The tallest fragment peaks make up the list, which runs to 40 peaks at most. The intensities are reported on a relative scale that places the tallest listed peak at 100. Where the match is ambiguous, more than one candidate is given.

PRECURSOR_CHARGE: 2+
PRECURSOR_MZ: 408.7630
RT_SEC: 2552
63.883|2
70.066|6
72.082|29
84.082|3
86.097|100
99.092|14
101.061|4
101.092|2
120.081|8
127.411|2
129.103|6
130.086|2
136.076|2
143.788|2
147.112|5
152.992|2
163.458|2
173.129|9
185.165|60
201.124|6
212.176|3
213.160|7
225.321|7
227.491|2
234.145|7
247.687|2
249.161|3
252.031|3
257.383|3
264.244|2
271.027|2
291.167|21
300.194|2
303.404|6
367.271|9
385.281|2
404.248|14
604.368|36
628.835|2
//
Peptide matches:
- LVSLIGSK | 99%
Modified residues: none | Molecular formula: C37H69N9O11 | Calculated monoisotopic mass: 815.5117 Da | Bonds covered: 6 of 7 | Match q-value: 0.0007 | From protein: Proteasome subunit alpha type-1 (Psma1, Q9R1P4) | Protein positions: 108-115 | Observed mass: 815.511 Da
Peak assignments:
| m/z | ion |
|---|---|
| 72.082 | V immonium |
| 84.082 | K-NH3 immonium |
| 86.097 | L/I immonium |
| 129.103 | y1-H2O |
| 130.086 | y1-NH3 |
| 147.112 | y1 |
| 173.129 | int. SL-CO |
| 185.165 | a2 |
| 201.124 | int. SL |
| 213.160 | b2 |
| 234.145 | y2 |
| 291.167 | y3 |
| 300.194 | b3 |
| 404.248 | y4 |
| 604.368 | y6 |

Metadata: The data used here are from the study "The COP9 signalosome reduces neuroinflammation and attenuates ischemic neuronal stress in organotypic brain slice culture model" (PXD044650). The biological material was derived from Mus musculus. Urea lysis, reduction/alkylation, LysC and trypsin digestion, C18-SCX stage-tip prefractionation, Easy-nLC1200 C18 column, 140 min gradient, Q Exactive HF, label-free quantification. Sample conditions: strain: BV2; material: BV2 microglial cells lysate; time: 6 h. Digestion protease: trypsin. The spectra were recorded on Q Exactive HF.